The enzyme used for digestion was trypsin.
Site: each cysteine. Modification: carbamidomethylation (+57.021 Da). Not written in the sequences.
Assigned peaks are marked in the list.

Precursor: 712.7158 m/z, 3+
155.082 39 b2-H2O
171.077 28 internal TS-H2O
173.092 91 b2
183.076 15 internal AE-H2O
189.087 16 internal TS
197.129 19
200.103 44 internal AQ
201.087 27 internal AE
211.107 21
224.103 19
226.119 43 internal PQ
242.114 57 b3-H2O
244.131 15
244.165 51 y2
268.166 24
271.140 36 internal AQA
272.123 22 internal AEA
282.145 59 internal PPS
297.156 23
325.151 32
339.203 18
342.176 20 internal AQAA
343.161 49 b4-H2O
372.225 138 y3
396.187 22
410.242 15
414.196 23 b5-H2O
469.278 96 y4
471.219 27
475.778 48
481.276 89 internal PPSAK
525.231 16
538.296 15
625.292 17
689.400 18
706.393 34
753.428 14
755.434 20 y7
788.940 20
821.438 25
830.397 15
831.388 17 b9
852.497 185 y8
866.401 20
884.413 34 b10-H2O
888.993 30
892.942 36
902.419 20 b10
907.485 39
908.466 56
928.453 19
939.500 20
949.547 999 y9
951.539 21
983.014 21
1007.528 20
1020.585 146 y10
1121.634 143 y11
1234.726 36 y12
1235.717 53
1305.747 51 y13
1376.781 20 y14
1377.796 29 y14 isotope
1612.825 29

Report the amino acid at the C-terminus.
Lysine (K).

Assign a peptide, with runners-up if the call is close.
ATSTAEAQAALTAPPSAKPQPK (99%)

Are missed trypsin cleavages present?
Missed cleavages: none.

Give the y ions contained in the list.
y2, y3, y4, y7, y8, y9, y10, y11, y12, y13 and y14.

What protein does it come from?
BAR domain-containing protein (SMACR_12585, A0A8S9A0N5), residues 102 to 123.

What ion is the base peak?
The peak at m/z 949.547 comes from y9, that is, the last 9 residues (PPSAKPQPK), charge 1+.